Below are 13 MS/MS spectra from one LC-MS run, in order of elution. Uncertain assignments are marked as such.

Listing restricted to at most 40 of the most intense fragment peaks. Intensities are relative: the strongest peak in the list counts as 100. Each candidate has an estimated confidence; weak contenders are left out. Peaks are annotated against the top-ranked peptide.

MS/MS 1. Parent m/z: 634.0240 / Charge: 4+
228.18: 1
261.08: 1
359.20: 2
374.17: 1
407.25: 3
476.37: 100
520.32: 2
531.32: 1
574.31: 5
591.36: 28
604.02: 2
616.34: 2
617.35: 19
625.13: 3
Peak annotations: 625.13 -> b13²⁺
Ranking:
  GRHGSGSGQ[+0.9840]SSSYGPYGSGSGWSSSR, toss-up
  GR[+0.9840]HGSGSGQSSSYGPYGSGSGWSSSR, long shot
The fragments leave the site open.

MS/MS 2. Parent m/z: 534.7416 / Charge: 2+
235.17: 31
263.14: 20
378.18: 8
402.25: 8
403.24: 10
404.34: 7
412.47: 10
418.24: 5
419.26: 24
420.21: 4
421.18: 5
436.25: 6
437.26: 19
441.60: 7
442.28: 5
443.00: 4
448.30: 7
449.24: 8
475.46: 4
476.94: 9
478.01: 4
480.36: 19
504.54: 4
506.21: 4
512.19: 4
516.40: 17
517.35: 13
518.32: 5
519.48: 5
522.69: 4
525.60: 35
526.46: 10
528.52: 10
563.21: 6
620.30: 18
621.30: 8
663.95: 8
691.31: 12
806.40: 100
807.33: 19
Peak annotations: 448.30 -> y3, 563.21 -> y4, 620.30 -> y5, 691.31 -> y6, 806.40 -> y7, 263.14 -> b2, 378.18 -> b3, 449.24 -> b4, 506.21 -> b5, 621.30 -> b6, 235.17 -> a2, 525.60 -> parent-H2O²⁺, 807.33 -> y7 iso1
Ranking:
  YVDAGDSWR, near certain

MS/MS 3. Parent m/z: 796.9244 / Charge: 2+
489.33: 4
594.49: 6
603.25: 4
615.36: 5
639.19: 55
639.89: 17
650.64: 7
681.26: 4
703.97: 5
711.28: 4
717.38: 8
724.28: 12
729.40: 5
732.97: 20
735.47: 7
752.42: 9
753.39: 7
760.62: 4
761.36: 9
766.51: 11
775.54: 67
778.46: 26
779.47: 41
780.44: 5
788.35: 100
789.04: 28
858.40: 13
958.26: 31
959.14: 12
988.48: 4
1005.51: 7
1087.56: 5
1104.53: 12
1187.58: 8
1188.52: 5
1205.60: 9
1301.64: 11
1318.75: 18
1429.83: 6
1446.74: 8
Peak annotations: 489.33 -> y4, 735.47 -> y6, 615.36 -> b5, 729.40 -> b6, 858.40 -> b7, 1005.51 -> b8, 1104.53 -> b9, 1205.60 -> b10, 1318.75 -> b11, 1446.74 -> b12, 717.38 -> y6-H2O, 711.28 -> b6-H2O, 988.48 -> b8-NH3, 1087.56 -> b9-NH3, 1187.58 -> b10-H2O, 1301.64 -> b11-NH3, 1429.83 -> b12-NH3, 788.35 -> parent-H2O²⁺
Ranking:
  [+43.0058]-RTNAENEFVTIKK, toss-up

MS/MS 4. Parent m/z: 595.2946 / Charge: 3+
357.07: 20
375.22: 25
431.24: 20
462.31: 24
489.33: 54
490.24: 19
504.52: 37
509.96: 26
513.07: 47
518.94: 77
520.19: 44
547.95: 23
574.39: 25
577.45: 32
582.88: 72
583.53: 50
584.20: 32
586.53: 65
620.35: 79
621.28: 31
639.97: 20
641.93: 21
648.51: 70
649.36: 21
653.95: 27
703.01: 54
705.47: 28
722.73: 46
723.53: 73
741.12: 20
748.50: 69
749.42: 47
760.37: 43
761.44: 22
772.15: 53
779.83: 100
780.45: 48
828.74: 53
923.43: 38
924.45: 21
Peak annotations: 375.22 -> y3, 489.33 -> y4, 620.35 -> y5, 748.50 -> y6, 431.24 -> y7²⁺, 513.07 -> y8²⁺, 760.37 -> b7, 923.43 -> b8, 462.31 -> b8²⁺, 582.88 -> b10²⁺, 648.51 -> b11²⁺, 705.47 -> b12²⁺, 509.96 -> b9-H2O²⁺, 518.94 -> b9²⁺ or y13³⁺, 490.24 -> y4 iso1, 621.28 -> y5 iso1, 761.44 -> b7 iso1, 924.45 -> b8 iso1
Ranking:
  DN[+0.9840]SKNSLYLQMNSLR, toss-up
  DNSKN[+0.9840]SLYLQMNSLR, toss-up
The fragments leave the site open.

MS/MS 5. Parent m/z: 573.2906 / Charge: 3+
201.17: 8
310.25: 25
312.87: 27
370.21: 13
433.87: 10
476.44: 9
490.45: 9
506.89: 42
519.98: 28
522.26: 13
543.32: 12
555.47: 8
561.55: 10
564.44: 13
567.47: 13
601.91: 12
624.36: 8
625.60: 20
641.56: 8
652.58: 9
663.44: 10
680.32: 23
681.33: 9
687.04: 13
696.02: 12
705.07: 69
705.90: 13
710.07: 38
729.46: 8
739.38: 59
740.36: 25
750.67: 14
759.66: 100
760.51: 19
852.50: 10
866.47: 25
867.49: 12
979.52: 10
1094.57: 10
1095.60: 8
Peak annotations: 680.32 -> y6, 866.47 -> y8, 433.87 -> y8²⁺, 1094.57 -> y10, 624.36 -> b6, 312.87 -> b6²⁺, 852.50 -> b8, 476.44 -> b9²⁺, 519.98 -> b10²⁺, 201.17 -> y4-H2O²⁺, 663.44 -> y6-NH3, 652.58 -> y12-H2O²⁺, 567.47 -> parent-H2O³⁺, 681.33 -> y6 iso1, 867.49 -> y8 iso1, 1095.60 -> y10 iso1
Ranking:
  GDSHLNVQ[+0.9840]VSNFKSGK, long shot
  GDSHLN[+0.9840]VQVSNFKSGK, long shot
The fragments leave the site open.

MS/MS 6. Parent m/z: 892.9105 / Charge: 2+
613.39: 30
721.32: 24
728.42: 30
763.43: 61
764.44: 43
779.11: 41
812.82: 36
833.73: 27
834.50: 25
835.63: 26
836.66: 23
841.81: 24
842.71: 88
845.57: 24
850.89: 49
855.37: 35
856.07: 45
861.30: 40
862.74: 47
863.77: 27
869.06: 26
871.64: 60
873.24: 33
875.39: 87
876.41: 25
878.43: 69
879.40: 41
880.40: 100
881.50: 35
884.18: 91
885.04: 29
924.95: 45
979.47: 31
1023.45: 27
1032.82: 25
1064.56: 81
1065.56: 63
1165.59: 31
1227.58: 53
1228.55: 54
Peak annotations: 763.43 -> y7, 878.43 -> y8, 1064.56 -> y9, 1227.58 -> y10, 779.11 -> y14²⁺, 721.32 -> b7, 884.18 -> parent-H2O²⁺, 879.40 -> y8 iso1, 1065.56 -> y9 iso1
Ranking:
  LDSGGQYWDGTTDITR, very likely

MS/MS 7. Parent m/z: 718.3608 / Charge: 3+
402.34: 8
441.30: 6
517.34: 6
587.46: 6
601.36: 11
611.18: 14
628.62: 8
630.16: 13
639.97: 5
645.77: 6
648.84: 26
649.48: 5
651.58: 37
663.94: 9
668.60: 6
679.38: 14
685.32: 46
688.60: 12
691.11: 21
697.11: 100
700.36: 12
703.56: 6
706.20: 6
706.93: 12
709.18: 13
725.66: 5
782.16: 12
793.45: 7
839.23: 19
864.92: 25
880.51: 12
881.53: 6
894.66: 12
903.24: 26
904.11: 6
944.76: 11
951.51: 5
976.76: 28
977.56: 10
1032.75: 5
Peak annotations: 517.34 -> y4, 630.16 -> y5, 793.45 -> y6, 880.51 -> y7, 951.51 -> y8, 611.18 -> y10²⁺, 668.60 -> y11²⁺, 651.58 -> y16³⁺, 703.56 -> b6, 894.66 -> y15-H2O²⁺, 685.32 -> b6-H2O or y17³⁺, 881.53 -> y7 iso1
Ranking:
  VTM[+15.9949]QNLN[+0.9840]DRLASYLENVR, toss-up
  VTM[+15.9949]QN[+0.9840]LNDRLASYLENVR, long shot
  VTM[+15.9949]Q[+0.9840]NLNDRLASYLENVR, long shot
The fragments leave the site open.

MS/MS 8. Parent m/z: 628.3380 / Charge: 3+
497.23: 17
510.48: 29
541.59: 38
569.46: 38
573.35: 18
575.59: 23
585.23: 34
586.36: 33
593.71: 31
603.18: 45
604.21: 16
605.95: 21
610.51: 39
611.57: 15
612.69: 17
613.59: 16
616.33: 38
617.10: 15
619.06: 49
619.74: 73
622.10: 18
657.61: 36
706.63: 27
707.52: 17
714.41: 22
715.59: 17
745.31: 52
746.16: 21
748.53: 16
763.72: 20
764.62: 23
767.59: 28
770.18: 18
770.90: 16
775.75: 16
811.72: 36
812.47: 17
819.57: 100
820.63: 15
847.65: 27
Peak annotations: 569.46 -> y5, 585.23 -> y10²⁺, 714.41 -> b6, 593.71 -> b10²⁺, 812.47 -> y7 or b14²⁺
Ranking:
  DIKLEN[+0.9840]LMLDKDGHIK, long shot
  DLKLEN[+0.9840]LMLDKDGHIK, long shot
Leucine and isoleucine cannot be told apart here.

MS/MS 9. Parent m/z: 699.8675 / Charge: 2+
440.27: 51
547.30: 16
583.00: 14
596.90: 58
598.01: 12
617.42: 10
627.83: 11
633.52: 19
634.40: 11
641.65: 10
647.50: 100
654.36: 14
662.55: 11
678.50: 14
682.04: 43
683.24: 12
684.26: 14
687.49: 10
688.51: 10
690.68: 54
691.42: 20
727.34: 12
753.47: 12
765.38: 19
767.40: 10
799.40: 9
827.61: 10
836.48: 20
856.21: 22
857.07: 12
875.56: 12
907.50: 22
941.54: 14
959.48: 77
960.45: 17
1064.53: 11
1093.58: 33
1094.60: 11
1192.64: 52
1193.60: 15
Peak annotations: 959.48 -> y9, 440.27 -> b4, 765.38 -> b7, 836.48 -> b8, 907.50 -> b9, 1093.58 -> b10, 547.30 -> b10²⁺, 1192.64 -> b11, 596.90 -> b11²⁺, 647.50 -> b12²⁺, 690.68 -> parent-H2O²⁺, 960.45 -> y9 iso1, 1094.60 -> b10 iso1, 1193.60 -> b11 iso1
Ranking:
  KDPVPDLAAWVTS, near certain

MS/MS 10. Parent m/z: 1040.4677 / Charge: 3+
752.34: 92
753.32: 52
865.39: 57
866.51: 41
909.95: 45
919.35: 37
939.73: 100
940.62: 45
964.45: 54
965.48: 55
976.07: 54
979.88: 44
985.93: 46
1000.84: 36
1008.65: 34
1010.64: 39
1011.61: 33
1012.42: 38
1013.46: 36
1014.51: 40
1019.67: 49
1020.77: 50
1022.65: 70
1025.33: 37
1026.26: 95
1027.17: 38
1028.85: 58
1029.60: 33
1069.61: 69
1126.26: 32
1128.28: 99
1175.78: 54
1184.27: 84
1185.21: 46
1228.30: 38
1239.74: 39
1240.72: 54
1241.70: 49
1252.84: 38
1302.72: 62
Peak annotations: no ion series assigned
Ranking: unassigned

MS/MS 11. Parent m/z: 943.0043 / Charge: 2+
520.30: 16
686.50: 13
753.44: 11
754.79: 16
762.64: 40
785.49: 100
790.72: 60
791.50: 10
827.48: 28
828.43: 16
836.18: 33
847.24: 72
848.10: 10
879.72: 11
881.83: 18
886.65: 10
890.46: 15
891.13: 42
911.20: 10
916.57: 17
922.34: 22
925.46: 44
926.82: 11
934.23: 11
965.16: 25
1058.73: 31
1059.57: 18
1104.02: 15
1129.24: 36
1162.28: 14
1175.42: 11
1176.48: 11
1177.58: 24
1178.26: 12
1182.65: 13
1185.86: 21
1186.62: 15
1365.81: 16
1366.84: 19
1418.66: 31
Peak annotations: 1058.73 -> y11, 1365.81 -> y14, 520.30 -> b5, 827.48 -> b8, 686.50 -> a7, 934.23 -> parent-H2O²⁺, 828.43 -> b8 iso1, 1059.57 -> y11 iso1
Ranking:
  ITGTM[+15.9949]PPLPLEATGLALSS, toss-up

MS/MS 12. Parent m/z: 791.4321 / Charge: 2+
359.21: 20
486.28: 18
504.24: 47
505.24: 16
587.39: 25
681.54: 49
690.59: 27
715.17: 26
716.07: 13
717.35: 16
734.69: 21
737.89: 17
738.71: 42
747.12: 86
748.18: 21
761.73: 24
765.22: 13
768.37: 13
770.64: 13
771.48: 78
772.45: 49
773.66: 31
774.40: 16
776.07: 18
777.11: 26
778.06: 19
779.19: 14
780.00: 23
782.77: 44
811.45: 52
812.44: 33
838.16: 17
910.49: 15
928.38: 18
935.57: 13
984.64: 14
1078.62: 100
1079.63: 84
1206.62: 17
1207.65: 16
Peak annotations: 771.48 -> y8, 1078.62 -> y11, 504.24 -> b5, 811.45 -> b8, 486.28 -> b5-H2O, 782.77 -> parent-H2O²⁺, 505.24 -> b5 iso1, 772.45 -> y8 iso1, 812.44 -> b8 iso1, 1079.63 -> y11 iso1
Ranking:
  ITGTMPPLPLEATGLA, toss-up

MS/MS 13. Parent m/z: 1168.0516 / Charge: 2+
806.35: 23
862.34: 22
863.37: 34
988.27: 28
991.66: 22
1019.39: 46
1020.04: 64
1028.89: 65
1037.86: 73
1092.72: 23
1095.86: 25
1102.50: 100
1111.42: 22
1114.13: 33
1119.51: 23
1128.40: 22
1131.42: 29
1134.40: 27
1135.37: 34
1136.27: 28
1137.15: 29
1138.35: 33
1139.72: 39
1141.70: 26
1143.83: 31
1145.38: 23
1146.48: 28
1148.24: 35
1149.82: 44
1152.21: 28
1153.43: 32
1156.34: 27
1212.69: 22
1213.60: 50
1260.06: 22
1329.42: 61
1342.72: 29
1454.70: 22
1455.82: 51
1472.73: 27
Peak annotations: 1472.73 -> y13, 806.35 -> b6, 863.37 -> b7, 1213.60 -> b11, 1342.72 -> b12, 1455.82 -> b13, 1102.50 -> b19²⁺, 862.34 -> y7-H2O, 1454.70 -> y13-H2O
Ranking:
  RLDYQ[+0.9840]EGPPGVEISC[+57.0215]WSVEL, toss-up

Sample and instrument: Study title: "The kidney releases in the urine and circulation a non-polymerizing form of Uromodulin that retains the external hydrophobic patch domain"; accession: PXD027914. The material is from Homo sapiens. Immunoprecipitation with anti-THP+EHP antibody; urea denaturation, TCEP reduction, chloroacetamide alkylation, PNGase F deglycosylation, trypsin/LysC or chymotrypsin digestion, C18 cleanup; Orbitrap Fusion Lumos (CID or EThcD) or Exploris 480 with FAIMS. Recorded for this sample: method: Orbitrap Fusion Lumos, trypsin digest, CID. Enzyme used for proteolysis: trypsin. Spectra were acquired by CID fragmentation. Fragment masses are of low resolution, good to about 0.5 m/z.